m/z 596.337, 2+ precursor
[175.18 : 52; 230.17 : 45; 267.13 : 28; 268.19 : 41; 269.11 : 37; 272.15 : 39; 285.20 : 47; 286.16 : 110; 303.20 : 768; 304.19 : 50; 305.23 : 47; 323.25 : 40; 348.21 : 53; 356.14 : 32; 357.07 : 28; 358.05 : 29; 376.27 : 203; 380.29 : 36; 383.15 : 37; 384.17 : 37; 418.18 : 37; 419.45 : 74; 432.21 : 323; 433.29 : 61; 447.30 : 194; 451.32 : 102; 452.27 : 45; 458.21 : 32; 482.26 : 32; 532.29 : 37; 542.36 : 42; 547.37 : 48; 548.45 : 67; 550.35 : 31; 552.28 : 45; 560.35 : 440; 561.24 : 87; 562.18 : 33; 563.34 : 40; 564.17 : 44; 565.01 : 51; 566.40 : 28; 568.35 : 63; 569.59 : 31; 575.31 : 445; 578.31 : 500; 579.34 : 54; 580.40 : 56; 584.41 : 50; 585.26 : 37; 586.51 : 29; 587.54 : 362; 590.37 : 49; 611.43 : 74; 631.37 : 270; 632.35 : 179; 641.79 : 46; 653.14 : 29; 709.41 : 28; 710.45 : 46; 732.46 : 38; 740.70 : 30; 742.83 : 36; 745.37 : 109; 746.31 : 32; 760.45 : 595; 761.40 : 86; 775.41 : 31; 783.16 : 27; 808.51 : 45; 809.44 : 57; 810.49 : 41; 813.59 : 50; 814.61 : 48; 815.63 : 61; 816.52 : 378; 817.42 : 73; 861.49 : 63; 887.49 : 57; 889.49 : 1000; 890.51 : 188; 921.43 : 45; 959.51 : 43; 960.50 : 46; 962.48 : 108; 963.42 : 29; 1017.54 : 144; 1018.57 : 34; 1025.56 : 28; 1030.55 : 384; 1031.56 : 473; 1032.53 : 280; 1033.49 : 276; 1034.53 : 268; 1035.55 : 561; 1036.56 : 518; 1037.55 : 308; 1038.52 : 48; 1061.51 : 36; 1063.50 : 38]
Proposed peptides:
  (tmtpro)-AAIAEEQR	high, 99%
Mods: a TMTpro tag on the N-terminus
Monoisotopic mass: 1190.6580 Da
Bonds covered: 7 of 7
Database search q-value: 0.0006
Precursor neutral mass: 1190.659 Da
Ions assigned:
| m/z | ion |
|---|---|
| 175.18 | y(1) |
| 285.20 | y(2)-H2O |
| 286.16 | y(2)-NH3 |
| 303.20 | y(2) |
| 348.21 | a(1) |
| 376.27 | b(1) |
| 432.21 | y(3) |
| 433.29 | y(3)+i |
| 447.30 | b(2) |
| 532.29 | a(3) |
| 542.36 | b(3)-H2O |
| 560.35 | b(3) |
| 561.24 | y(4) |
| 562.18 | y(4)+i |
| 587.54 | precursor-H2O^2 |
| 631.37 | b(4) |
| 732.46 | a(5) |
| 745.37 | y(6) |
| 746.31 | y(6)+i |
| 760.45 | b(5) |
| 761.40 | b(5)+i |
| 816.52 | y(7) |
| 817.42 | y(7)+i |
| 889.49 | b(6) |
| 890.51 | b(6)+i |
| 1017.54 | b(7) |
| 1018.57 | b(7)+i |

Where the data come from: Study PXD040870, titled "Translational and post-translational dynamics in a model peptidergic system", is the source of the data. The sample comes from Rattus norvegicus. Recorded for this sample: strain: Sprague Dawley; material: supraoptic nucleus (neuronal cell bodies); group: treatments mixed within TMT plex: control and 48 h water deprivation; fraction: 13. Peptides were generated by digestion with trypsin. Fragment spectra were generated by CID and measured on Orbitrap Fusion Lumos. MS2 resolution: low (0.5 m/z tolerance).